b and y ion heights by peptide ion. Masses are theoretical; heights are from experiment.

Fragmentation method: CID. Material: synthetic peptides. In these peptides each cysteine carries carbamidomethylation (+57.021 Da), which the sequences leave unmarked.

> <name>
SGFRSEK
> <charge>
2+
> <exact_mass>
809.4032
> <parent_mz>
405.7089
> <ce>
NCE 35
|Mass|Relative intensity|assignment|
|:-:|:-:|:-:|
|145.061|6.0|b2|
|147.113|22.7|y1|
|224.619|0.7|b4^2|
|260.148|0.9|y4^2|
|268.135|3.9|b5^2|
|276.155|3.0|y2|
|292.129|3.4|b3|
|332.656|2.1|b6^2|
|333.682|17.5|y5^2|
|362.193|29.5|y6^2|
|363.187|8.9|y3|
|448.230|10.8|b4|
|519.289|10.1|y4|
|535.262|9.0|b5|
|664.305|100.0|b6|
|666.357|15.6|y5|
|723.378|4.3|y6|

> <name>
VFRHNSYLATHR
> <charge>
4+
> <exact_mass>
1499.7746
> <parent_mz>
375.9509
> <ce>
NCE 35
|Mass|Relative intensity|assignment|
|:-:|:-:|:-:|
|138.413|0.1|y3^3|
|156.593|11.2|y2^2|
|162.092|0.6|y4^3|
|175.119|15.8|y1|
|202.126|2.5|b3^2|
|207.116|12.3|y3^2|
|242.635|6.6|y4^2|
|247.144|4.4|b2|
|254.142|1.0|y6^3|
|270.656|18.3|b4^2|
|283.152|2.2|y7^3|
|299.177|10.9|y5^2|
|302.152|2.6|b7^3|
|312.178|35.8|y2|
|321.167|5.7|y8^3|
|327.677|17.7|b5^2|
|339.847|4.6|b8^3|
|363.526|11.6|b9^3|
|371.193|15.0|b6^2|
|380.709|5.0|y6^2|
|397.209|3.4|b10^3|
|403.245|9.7|b3|
|413.226|62.3|y3|
|418.887|17.5|y10^3|
|424.225|14.2|y7^2|
|442.895|5.8|b11^3|
|452.725|38.1|b7^2|
|467.909|100.0|y11^3|
|481.246|18.0|y8^2|
|484.263|33.1|y4|
|509.267|63.9|b8^2|
|540.304|10.6|b4|
|544.785|39.9|b9^2|
|549.776|3.6|y9^2|
|595.309|3.9|b10^2|
|597.347|9.5|y5|
|627.826|0.3|y10^2|
|654.347|1.9|b5|
|741.379|0.1|b6|
|760.410|1.6|y6|
|847.442|0.4|y7|
|904.442|0.7|b7|
|1017.526|0.1|b8|

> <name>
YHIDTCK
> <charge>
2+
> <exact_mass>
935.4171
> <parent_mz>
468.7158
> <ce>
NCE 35
|Mass|Relative intensity|assignment|
|:-:|:-:|:-:|
|147.113|4.1|y1|
|262.113|2.2|y4^2|
|265.124|0.5|b4^2|
|301.130|78.7|b2|
|307.143|2.3|y2|
|315.648|1.0|b5^2|
|318.655|1.1|y5^2|
|387.184|39.6|y6^2|
|395.663|2.5|b6^2|
|408.191|22.3|y3|
|414.214|23.6|b3|
|523.218|22.3|y4|
|529.241|14.4|b4|
|630.288|2.7|b5|
|636.302|100.0|y5|
|773.361|4.1|y6|
|790.319|8.8|b6|

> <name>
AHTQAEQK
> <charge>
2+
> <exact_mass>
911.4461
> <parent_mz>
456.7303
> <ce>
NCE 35
|Mass|Relative intensity|assignment|
|:-:|:-:|:-:|
|147.113|2.3|y1|
|209.103|56.9|b2|
|238.129|5.0|y4^2|
|255.127|5.9|b5^2|
|275.171|10.4|y2|
|310.151|8.0|b3|
|319.648|4.8|b6^2|
|421.212|22.6|y7^2|
|438.210|100.0|b4|
|509.247|5.0|b5|
|603.310|6.8|y5|
|638.289|11.8|b6|
|704.357|98.5|y6|

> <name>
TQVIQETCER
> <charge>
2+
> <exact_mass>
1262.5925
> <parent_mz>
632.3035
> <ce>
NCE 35
|Mass|Relative intensity|assignment|
|:-:|:-:|:-:|
|230.114|54.9|b2|
|304.162|4.9|y2|
|329.182|65.0|b3|
|411.674|1.4|y6^2|
|442.266|29.1|b4|
|464.192|24.1|y3|
|468.216|0.8|y7^2|
|517.750|3.3|y8^2|
|565.240|35.5|y4|
|570.325|14.3|b5|
|581.780|4.6|y9^2|
|694.282|51.5|y5|
|699.367|15.9|b6|
|800.415|9.9|b7|
|822.341|99.5|y6|
|935.425|100.0|y7|
|960.445|4.2|b8|
|1034.494|95.4|y8|
|1089.488|4.1|b9|
|1162.552|0.1|y9|

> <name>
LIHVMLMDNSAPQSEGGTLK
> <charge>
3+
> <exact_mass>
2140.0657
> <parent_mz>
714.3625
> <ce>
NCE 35
|Mass|Relative intensity|assignment|
|:-:|:-:|:-:|
|227.175|0.8|b2|
|232.155|0.1|b4^2|
|238.147|0.1|y5^2|
|260.197|0.8|y2|
|354.217|0.3|b6^2|
|361.245|2.7|y3|
|364.234|1.1|b3|
|410.214|0.5|y8^2|
|418.266|1.1|y4|
|458.740|69.9|y9^2|
|463.303|1.1|b4|
|475.287|6.4|y5|
|477.251|1.9|b8^2|
|494.259|10.9|y10^2|
|534.272|2.9|b9^2|
|537.775|0.4|y11^2|
|577.788|14.7|b10^2|
|594.343|1.5|b5|
|604.330|41.5|y6|
|613.307|39.4|b11^2|
|652.310|3.8|y13^2|
|661.833|2.0|b12^2|
|691.362|9.4|y7|
|707.427|2.0|b6|
|725.863|1.0|b13^2|
|769.379|3.0|b14^2|
|774.372|0.8|y15^2|
|819.421|3.5|y8|
|833.900|5.5|b15^2|
|838.468|2.4|b7|
|862.411|1.1|b16^2|
|889.427|1.0|y17^2|
|890.921|2.3|b17^2|
|916.473|100.0|y9|
|941.445|2.9|b18^2|
|953.495|2.8|b8|
|957.956|1.2|y18^2|
|987.511|7.5|y10|
|997.987|5.1|b19^2|
|1067.538|1.9|b9|
|1074.543|1.3|y11|
|1154.570|4.6|b10|
|1188.585|0.3|y12|
|1225.607|17.7|b11|
|1303.612|0.1|y13|
|1434.653|0.1|y14|

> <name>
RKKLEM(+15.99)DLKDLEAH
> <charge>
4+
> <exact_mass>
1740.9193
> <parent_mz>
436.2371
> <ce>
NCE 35
|Mass|Relative intensity|assignment|
|:-:|:-:|:-:|
|138.438|0.4|b3^3|
|143.105|0.5|b2^2|
|156.077|10.3|y1|
|207.153|1.3|b3^2|
|219.147|0.3|b5^3|
|227.114|4.2|y2|
|235.124|1.4|y4^2|
|238.126|0.2|y6^3|
|268.158|0.6|b6^3|
|275.820|0.8|y7^3|
|285.203|2.5|b2|
|292.637|1.9|y5^2|
|314.163|1.7|y8^3|
|328.216|4.0|b5^2|
|344.195|3.5|b8^3|
|356.156|10.1|y3|
|363.174|2.3|y9^3|
|386.894|2.8|b9^3|
|401.734|4.3|b6^2|
|406.189|3.5|y10^3|
|413.298|100.0|b3|
|425.236|11.5|b10^3|
|459.247|72.9|b7^2|
|462.931|5.0|b11^3|
|469.241|7.3|y4|
|486.582|3.7|y12^3|
|515.789|15.2|b8^2|
|526.382|3.3|b4|
|529.280|9.7|y13^3|
|544.258|4.1|y9^2|
|579.837|3.7|b9^2|
|584.267|17.5|y5|
|637.350|1.8|b10^2|
|655.425|1.0|b5|
|665.321|1.6|y11^2|
|693.892|1.3|b11^2|
|712.362|1.3|y6|
|729.369|0.9|y12^2|
|758.414|0.3|b12^2|
|793.416|2.8|y13^2|
|802.460|0.2|b6|
|825.446|0.1|y7|
|917.487|0.1|b7|
|940.473|0.1|y8|
|1030.571|0.2|b8|

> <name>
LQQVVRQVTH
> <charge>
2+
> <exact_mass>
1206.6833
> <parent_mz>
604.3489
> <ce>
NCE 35
|Mass|Relative intensity|assignment|
|:-:|:-:|:-:|
|242.150|14.1|b2|
|257.124|30.4|y2|
|356.193|4.7|y3|
|362.727|1.7|b6^2|
|370.208|12.1|b3|
|370.214|12.1|y6^2|
|426.756|4.3|b7^2|
|469.277|12.1|b4|
|483.778|35.9|y8^2|
|484.251|35.9|y4|
|526.814|9.5|b9^2|
|547.807|11.3|y9^2|
|568.345|6.8|b5|
|640.353|28.6|y5|
|724.446|9.7|b6|
|739.421|33.2|y6|
|838.489|20.9|y7|
|852.505|14.1|b7|
|951.573|68.7|b8|
|966.548|30.9|y8|
|1052.621|100.0|b9|

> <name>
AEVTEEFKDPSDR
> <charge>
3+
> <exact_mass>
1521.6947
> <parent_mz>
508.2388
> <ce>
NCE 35
|Mass|Relative intensity|assignment|
|:-:|:-:|:-:|
|175.119|0.4|y1|
|189.093|0.1|y3^2|
|201.087|10.3|b2|
|237.619|0.8|y4^2|
|290.146|0.1|y2|
|295.132|0.2|y5^2|
|300.155|3.1|b3|
|359.180|0.9|y6^2|
|377.178|0.4|y3|
|401.203|0.7|b4|
|432.714|3.6|y7^2|
|467.729|0.4|b8^2|
|474.231|5.0|y4|
|525.243|1.9|b9^2|
|530.246|0.3|b5|
|561.757|2.2|y9^2|
|589.258|1.5|y5|
|612.281|27.7|y10^2|
|617.285|0.4|b11^2|
|659.288|0.9|b6|
|661.815|100.0|y11^2|
|674.799|0.3|b12^2|
|717.353|2.1|y6|
|726.336|4.0|y12^2|
|806.357|0.7|b7|
|864.421|0.2|y7|
|934.452|0.1|b8|
|993.464|0.1|y8|
|1049.479|0.3|b9|
|1122.506|0.1|y9|

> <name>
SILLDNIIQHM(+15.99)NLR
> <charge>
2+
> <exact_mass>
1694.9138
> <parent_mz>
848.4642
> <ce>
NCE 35
|Mass|Relative intensity|assignment|
|:-:|:-:|:-:|
|288.203|3.7|y2|
|314.207|15.5|b3|
|402.246|12.0|y3|
|427.292|5.9|b4|
|464.245|2.3|y7^2|
|520.787|2.7|y8^2|
|542.318|10.9|b5|
|549.281|23.9|y4|
|574.327|0.3|b10^2|
|577.809|46.8|y9^2|
|635.322|14.7|y10^2|
|656.361|10.7|b6|
|686.340|94.6|y5|
|691.864|42.1|y11^2|
|748.406|64.8|y12^2|
|761.408|1.1|b13^2|
|769.445|32.7|b7|
|804.948|6.5|y13^2|
|814.399|99.2|y6|
|882.529|10.1|b8|
|927.483|100.0|y7|
|1010.588|8.4|b9|
|1040.567|20.7|y8|
|1147.647|24.7|b10|
|1154.610|49.6|y9|
|1269.637|39.6|y10|
|1294.682|9.9|b11|
|1382.721|10.2|y11|
|1408.725|4.3|b12|
|1495.805|3.5|y12|
|1521.809|11.4|b13|
|1608.889|0.3|y13|

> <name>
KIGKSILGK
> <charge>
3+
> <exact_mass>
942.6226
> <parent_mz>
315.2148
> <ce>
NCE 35
|Mass|Relative intensity|assignment|
|:-:|:-:|:-:|
|102.571|0.5|y2^2|
|147.113|10.5|y1|
|159.113|7.4|y3^2|
|204.134|18.7|y2|
|215.655|4.6|y4^2|
|242.186|3.1|b2|
|259.171|13.1|y5^2|
|299.208|4.9|b3|
|317.218|33.5|y3|
|323.218|2.2|y6^2|
|351.729|38.6|y7^2|
|370.755|1.6|b7^2|
|399.266|8.8|b8^2|
|408.271|100.0|y8^2|
|427.303|27.0|b4|
|430.302|12.1|y4|
|514.335|0.7|b5|
|517.334|13.2|y5|
|627.419|0.3|b6|
|645.429|0.3|y6|
|702.451|0.9|y7|